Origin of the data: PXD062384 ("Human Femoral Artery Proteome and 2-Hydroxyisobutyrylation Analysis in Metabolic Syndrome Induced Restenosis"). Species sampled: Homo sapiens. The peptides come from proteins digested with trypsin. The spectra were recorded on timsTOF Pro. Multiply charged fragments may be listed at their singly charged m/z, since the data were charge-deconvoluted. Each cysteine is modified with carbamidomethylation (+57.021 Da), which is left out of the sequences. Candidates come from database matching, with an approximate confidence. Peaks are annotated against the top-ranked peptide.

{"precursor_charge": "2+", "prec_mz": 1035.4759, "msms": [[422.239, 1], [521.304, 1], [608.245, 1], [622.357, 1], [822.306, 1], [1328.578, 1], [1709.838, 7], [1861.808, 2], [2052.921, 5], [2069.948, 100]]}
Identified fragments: b7 822.306; p 2069.948
Best candidate: NMDPLNDNVTSLLNASSDK, carrying a sodium ion in place of a proton (+21.982 Da) at an undetermined site (0.40); or anything else (0.60)
Precursor neutral mass: 2068.937 Da